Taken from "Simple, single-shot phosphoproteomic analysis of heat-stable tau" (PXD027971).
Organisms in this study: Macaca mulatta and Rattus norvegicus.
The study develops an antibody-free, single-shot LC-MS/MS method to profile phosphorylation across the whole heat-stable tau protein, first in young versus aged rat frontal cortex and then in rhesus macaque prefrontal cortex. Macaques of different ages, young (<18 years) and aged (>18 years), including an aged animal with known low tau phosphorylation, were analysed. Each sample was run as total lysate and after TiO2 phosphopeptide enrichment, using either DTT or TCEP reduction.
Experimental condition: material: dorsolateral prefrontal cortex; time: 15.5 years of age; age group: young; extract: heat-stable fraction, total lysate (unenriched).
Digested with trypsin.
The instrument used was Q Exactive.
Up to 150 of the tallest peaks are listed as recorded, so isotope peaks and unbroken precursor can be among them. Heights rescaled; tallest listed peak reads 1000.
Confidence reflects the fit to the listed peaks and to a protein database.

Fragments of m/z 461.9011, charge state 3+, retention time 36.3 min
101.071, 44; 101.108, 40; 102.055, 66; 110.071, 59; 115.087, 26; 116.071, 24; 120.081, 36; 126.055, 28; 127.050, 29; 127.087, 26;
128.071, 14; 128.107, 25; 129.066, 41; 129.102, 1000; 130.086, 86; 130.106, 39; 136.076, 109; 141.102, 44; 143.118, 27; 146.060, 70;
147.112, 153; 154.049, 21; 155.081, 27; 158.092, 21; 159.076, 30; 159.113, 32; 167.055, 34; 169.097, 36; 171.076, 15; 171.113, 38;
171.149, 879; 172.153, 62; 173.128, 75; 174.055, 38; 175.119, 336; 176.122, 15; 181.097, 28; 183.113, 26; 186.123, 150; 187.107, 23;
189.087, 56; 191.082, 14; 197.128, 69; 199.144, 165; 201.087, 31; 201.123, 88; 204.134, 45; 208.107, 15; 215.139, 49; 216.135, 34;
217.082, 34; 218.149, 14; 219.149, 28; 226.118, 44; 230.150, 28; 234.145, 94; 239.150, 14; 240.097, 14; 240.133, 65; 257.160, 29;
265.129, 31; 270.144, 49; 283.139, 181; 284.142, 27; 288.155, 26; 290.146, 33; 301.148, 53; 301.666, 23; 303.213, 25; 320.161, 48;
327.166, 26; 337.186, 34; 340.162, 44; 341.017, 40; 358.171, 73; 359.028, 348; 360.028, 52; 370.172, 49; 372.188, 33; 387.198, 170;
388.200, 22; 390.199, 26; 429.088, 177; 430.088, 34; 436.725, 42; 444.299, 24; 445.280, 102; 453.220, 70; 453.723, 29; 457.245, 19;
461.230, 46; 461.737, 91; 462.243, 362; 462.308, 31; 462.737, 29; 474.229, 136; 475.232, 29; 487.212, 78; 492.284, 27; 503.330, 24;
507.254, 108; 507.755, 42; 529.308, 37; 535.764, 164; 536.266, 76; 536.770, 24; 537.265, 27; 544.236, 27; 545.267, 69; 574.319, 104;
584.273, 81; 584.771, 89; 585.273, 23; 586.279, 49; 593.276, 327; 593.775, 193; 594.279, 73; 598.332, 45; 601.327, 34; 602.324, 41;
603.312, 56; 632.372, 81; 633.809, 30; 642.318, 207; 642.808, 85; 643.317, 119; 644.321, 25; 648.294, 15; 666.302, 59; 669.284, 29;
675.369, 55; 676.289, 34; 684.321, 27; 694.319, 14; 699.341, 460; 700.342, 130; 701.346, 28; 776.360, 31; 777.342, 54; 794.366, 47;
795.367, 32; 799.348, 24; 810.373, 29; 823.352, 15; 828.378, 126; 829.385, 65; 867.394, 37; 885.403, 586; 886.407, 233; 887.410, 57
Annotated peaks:
171.149 a2
885.403 y9
699.341 y7
175.119 y1
593.276 y12(2+)
886.407 y9 13C
642.318 y6
593.775 y12(2+) 13C
387.198 y3
199.144 b2
535.764 y11(2+)
186.123 GK internal
474.229 y4
700.342 y7 13C
828.378 y8
643.317 y6 13C
507.254 y10(2+)
584.771 y12-H2O(2+) 13C
642.808 y13(2+)
584.273 y12-H2O(2+)
536.266 y11(2+) 13C
594.279 y12(2+) 13C2
358.171 N[Deamidated]GKG internal
545.267 y5
102.055 E immonium
829.385 y8 13C
172.153 a2 13C
887.410 y9 13C2
301.148 N[Deamidated]GK internal
370.172 y3-NH3
270.144 b6-NH3(2+)
141.102 PA-CO internal
226.118 GPA internal
507.755 y10(2+) 13C
101.108 K immonium
867.394 y9-H2O
169.097 PA internal
372.188 GKGE internal
290.146 y2
633.809 y13-H2O(2+)
159.076 AS internal
475.232 y4 13C
810.373 y8-H2O
701.346 y7 13C2
155.081 GP internal
127.087 GP-CO internal
644.321 y6 13C2
536.770 y11(2+) 13C2
585.273 y12-H2O(2+) 13C2
388.200 y3 13C
158.092 y1-NH3
176.122 y1 13C
Match: VVN[Deamidated]GKGEGPASPDR
Reliability: 0.99
Mods: deamidation on N3 | Chemical formula: C57H94N18O22 | Theoretical neutral mass: 1382.6790 Da | Precursor mass error: +1.8 ppm | Share of listed intensity explained: 51% | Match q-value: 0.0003 | Source protein: Neuronal cell adhesion molecule (NRCAM, F6V7H4) | Location: 930-943 | Species: Macaca mulatta | Residues the ladder does not order: none